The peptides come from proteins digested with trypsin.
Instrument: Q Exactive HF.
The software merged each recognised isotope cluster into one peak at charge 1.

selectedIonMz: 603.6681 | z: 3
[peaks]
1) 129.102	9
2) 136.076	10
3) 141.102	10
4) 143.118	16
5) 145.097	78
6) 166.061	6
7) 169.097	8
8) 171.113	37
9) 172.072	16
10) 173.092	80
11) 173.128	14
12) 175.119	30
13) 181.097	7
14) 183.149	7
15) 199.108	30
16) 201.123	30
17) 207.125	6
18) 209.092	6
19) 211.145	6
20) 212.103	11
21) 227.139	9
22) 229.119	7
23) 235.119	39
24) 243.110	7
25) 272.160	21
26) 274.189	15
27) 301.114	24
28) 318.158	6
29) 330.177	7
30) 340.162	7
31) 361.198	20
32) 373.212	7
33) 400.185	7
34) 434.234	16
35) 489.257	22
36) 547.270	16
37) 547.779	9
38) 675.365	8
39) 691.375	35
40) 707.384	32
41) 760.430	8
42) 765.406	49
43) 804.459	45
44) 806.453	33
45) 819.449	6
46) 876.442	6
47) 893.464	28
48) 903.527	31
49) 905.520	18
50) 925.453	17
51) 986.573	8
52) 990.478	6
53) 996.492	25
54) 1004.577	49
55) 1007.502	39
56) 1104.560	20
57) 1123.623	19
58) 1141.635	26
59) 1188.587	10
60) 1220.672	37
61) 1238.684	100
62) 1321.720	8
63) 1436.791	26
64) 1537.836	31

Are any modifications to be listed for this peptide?
No, none.

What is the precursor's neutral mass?
1807.982 Da = 3 × (m/z − 1.00728).

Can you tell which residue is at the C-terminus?
That is arginine (R).

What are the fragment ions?
175.12 [y1 +R]; 434.23 [y4 +GTT]; 691.38 [y7 +SGL]; 804.46 [y8 +L]; 903.53 [y9 +V]; 1004.58 [y10 +T]; 1141.64 [y11 +H]; 1238.68 [y12 +P]; 1436.79 [y14 +PT]; 1537.84 [y15 +T]; 173.09 [b2 +TA]; 272.16 [b3 +V]; 373.21 [b4 +T]; 986.57 [y10-H2O]; 1123.62 [y11-H2O]; 1220.67 [y12-H2O]; 1321.72 [y13-H2O]; 145.10 [a2]; 143.12 [internal AV-CO]; 171.11 [internal AV]; 173.13 [internal VT-CO]; 181.10 [internal TP-H2O]; 199.11 [internal TP]; 201.12 [internal VT]; 207.13 [internal PH-CO]; 235.12 [internal PH]

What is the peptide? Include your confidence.
TAVTPTPHTVLSGLGTTR
Certainty: 99%

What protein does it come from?
NAD-dependent epimerase/dehydratase domain-containing protein (BJF96_g2904, A0AA44WN35), residues 66 to 83; it is shared, with other genes numbering 1.

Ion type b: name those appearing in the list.
b2, b3 and b4.